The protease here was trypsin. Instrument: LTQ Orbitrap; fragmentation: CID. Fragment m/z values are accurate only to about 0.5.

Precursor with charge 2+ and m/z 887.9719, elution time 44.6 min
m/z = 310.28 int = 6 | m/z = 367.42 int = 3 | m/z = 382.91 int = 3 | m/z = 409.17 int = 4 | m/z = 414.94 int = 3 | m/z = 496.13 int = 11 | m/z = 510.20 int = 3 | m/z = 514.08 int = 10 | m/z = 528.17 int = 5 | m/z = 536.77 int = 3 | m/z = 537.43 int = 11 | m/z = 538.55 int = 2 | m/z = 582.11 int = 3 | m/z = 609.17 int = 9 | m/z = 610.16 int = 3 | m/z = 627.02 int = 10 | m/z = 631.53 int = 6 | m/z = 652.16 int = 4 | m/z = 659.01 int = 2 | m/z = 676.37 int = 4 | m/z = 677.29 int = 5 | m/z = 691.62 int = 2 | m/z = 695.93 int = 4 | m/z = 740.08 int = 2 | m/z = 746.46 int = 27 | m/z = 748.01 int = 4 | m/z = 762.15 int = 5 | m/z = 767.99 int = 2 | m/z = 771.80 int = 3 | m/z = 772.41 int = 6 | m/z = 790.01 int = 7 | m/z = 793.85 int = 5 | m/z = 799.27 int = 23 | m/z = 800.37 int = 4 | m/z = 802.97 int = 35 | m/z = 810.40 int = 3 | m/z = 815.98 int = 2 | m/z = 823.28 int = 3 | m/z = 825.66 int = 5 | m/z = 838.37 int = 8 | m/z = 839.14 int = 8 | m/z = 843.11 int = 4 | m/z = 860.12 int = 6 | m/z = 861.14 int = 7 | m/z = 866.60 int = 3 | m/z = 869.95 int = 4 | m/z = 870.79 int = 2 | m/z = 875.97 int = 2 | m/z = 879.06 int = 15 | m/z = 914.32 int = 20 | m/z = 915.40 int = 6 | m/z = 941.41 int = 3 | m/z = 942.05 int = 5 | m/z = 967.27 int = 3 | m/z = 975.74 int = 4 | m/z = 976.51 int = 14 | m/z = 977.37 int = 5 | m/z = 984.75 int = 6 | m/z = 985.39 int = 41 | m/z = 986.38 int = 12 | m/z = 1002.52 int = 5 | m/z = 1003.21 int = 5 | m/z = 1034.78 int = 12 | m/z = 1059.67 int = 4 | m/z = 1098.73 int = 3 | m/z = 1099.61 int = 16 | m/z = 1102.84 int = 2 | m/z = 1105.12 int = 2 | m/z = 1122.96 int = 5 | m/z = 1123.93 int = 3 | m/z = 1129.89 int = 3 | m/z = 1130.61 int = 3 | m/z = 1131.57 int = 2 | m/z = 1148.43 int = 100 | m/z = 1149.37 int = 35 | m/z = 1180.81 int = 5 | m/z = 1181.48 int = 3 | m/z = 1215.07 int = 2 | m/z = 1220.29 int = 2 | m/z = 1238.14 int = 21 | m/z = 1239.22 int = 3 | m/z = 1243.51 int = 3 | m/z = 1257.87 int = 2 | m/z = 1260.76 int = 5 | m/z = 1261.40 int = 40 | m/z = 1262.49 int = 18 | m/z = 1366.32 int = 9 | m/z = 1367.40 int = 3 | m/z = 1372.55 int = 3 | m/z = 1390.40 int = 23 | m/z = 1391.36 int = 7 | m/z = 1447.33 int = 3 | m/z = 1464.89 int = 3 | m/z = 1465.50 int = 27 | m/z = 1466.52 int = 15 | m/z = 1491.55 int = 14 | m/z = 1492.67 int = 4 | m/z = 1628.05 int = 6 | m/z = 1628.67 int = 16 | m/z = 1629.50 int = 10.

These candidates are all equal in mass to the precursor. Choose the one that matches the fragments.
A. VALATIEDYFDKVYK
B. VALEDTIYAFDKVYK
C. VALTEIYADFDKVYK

Which one? C, VALTEIYADFDKVYK.

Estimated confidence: near certain
Assignments:
1148.43 → y9
985.39 → y8
1261.40 → y10
1149.37 → y9 13C
802.97 → y13²⁺
746.46 → y12²⁺
1465.50 → b13
799.27 → y6
1390.40 → y11
914.32 → y7
1262.49 → y10 13C
1628.67 → b14
879.06 → prec-H2O²⁺
1466.52 → b13 13C
1491.55 → y12
976.51 → b9
986.38 → y8 13C
496.13 → b5-H2O
537.43 → y4
627.02 → b6
514.08 → b5
1629.50 → b14 13C
609.17 → b6-H2O
1366.32 → b12
838.37 → y14²⁺
1391.36 → y11 13C
772.41 → b7-H2O
915.40 → y7 13C
977.37 → b9 13C
800.37 → y6 13C
1492.67 → y12 13C
652.16 → y5
409.17 → y3
967.27 → y8-H2O
1367.40 → b12 13C
1372.55 → y11-H2O
610.16 → b6-H2O 13C
1243.51 → y10-H2O
538.55 → y4 13C